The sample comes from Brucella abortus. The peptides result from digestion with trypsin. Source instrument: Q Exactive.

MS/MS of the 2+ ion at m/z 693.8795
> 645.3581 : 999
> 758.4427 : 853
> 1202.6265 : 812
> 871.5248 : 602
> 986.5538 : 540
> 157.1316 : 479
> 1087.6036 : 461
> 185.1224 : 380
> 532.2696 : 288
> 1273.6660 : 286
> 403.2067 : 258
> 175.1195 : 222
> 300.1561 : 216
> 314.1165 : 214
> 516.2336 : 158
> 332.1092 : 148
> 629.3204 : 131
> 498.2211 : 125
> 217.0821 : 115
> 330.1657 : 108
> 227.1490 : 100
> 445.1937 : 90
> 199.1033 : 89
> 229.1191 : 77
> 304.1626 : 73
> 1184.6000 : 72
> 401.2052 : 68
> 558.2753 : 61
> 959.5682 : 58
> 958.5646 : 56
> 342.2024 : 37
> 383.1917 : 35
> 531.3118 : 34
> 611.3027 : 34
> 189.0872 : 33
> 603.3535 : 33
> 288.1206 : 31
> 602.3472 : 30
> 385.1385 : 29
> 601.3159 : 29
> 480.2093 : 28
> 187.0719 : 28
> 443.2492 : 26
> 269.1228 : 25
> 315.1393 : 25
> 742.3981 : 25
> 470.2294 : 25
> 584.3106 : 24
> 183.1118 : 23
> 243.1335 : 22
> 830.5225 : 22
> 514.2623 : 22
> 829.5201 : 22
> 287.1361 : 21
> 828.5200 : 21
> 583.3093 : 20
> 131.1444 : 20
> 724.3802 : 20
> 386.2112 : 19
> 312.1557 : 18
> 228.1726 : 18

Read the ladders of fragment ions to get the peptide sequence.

Charge 2+ and m/z 693.8795 put the neutral mass of the precursor at 1385.744 Da.

y series from the C-terminal end, starting value H2O + H+ (19.018):
y1 175.1195: +156.1017 = R
y2 304.1626: +129.0431 = E
y4 532.2696: +228.1070 = a mass that would fit D + L/I, or E + V, or M + P
y5 645.3581: +113.0885 = L/I
y6 758.4427: +113.0846 = L/I
y7 871.5248: +113.0821 = L/I
y8 986.5538: +115.0290 = D
y9 1087.6036: +101.0498 = T
y10 1202.6265: +115.0229 = D
y11 1273.6660: +71.0395 = A
Last y ion to MH+: 113.09 = L/I

b ions read from the N-terminal end; the starting point is a proton (1.007):
b 300.1561: +299.1488 = a mass that would fit L/I + W
b 401.2052: +101.0491 = T
b 516.2336: +115.0284 = D
b 629.3204: +113.0868 = L/I
b 742.3981: +113.0777 = L/I

What the steps support is LADTDLLL{228.1070}ER; they leave the rest open. Any L could be I.

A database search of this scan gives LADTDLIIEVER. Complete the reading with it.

Gap 228.1070 -> EV (228.111)
The peptide's calculated mass is 1385.740 Da.

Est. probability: 99%
Ions assigned:
645.3581 → y5
758.4427 → y6
1202.6265 → y10
871.5248 → y7
986.5538 → y8
157.1316 → a2
1087.6036 → y9
532.2696 → y4
1273.6660 → y11
175.1195 → y1
300.1561 → b3
516.2336 → b5
332.1092 → DTD internal
629.3204 → b6
498.2211 → b5-H2O
217.0821 → DT internal
330.1657 → TDL internal
445.1937 → DTDL internal
229.1191 → DL internal
304.1626 → y2
401.2052 → b4
342.2024 → DLI internal
383.1917 → b4-H2O
611.3027 → b6-H2O
189.0872 → DT-CO internal
288.1206 → ADT internal
187.0719 → AD internal
443.2492 → TDLI internal
742.3981 → b7
243.1335 → IE internal
514.2623 → y4-H2O
287.1361 → y2-NH3
312.1557 → TDL-H2O internal